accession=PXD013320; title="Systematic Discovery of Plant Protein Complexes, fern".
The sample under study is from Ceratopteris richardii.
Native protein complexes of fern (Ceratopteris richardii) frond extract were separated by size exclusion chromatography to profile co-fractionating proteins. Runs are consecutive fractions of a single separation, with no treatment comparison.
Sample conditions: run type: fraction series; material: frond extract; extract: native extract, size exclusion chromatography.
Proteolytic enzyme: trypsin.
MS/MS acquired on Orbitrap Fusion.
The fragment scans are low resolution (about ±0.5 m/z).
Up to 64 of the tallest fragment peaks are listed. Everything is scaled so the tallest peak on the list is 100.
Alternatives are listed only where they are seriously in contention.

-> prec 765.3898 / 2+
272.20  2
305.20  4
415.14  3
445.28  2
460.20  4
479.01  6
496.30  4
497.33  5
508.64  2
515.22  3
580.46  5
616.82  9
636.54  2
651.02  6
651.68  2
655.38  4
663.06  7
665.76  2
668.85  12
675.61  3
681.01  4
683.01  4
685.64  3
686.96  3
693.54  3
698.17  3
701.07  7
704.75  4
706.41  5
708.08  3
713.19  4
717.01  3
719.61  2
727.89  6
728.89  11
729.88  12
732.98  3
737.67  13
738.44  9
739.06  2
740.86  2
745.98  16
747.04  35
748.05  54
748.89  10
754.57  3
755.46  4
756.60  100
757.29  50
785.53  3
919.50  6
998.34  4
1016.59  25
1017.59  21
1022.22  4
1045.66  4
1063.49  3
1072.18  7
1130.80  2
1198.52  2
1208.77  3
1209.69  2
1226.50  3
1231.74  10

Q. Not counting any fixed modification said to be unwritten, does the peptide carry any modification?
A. No modification to report.

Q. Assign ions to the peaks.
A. y3 at 305.20, b5-H2O at 496.30, b5-NH3 at 497.33, parent-H2O^2 at 756.60, parent-NH3^2 at 757.29, y8 at 919.50, y9 at 1016.59, b10-NH3 at 1045.66, b11-NH3 at 1208.77, b11-NH3 isotope at 1209.69, y11 at 1231.74

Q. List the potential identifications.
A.
- QAVTNPHNTVYGTK (99%)

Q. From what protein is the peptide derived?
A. Uncharacterized protein (KP509_08G030000, A0A8T2UF86), residues 120 to 133.

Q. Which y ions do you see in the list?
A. y3, y8, y9 and y11.